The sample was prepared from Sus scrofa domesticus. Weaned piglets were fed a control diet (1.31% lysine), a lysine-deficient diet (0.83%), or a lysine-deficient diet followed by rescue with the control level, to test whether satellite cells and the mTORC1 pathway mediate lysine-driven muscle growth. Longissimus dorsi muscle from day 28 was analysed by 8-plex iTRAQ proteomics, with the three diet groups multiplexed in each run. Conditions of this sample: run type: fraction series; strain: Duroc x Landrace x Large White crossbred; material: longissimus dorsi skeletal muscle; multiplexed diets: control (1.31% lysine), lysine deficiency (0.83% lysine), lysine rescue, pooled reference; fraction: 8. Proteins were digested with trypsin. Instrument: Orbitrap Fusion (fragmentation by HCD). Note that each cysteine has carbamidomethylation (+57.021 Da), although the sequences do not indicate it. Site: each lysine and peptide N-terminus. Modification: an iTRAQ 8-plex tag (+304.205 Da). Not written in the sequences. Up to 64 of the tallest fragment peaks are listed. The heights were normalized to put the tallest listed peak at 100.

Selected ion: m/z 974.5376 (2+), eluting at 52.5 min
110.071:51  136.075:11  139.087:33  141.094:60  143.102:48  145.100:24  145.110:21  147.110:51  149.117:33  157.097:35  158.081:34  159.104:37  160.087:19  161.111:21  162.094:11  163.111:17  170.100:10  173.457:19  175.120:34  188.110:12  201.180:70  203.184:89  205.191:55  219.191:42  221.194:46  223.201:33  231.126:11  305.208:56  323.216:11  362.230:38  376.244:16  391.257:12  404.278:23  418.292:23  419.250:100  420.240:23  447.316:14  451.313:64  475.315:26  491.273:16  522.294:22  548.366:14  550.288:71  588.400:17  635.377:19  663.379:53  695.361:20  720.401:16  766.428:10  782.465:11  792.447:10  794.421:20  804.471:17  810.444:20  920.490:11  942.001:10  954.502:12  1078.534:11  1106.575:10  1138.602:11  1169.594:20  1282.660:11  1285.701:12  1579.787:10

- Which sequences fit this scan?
  NMLFSGTNIASGK
Estimated confidence: high

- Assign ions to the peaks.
  451.313 → y1 +K
1285.701 → y10
419.250 → b1 +N
550.288 → b2 +M
663.379 → b3 +L
810.444 → b4 +F
954.502 → b6 +SG
1169.594 → b8 +TN
1282.660 → b9 +I
792.447 → b4-H2O
391.257 → a1
522.294 → a2
635.377 → a3

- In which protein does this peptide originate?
  Sarcoplasmic/endoplasmic reticulum calcium ATPase 3 (ATP2A3, O77696), residues 206 to 218; it is shared, with other genes numbering 4.

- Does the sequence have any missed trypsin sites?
  Missed sites: 0.

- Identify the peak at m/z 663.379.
  m/z 663.379, ion b3, the first 3 residues (NML), charge 1+.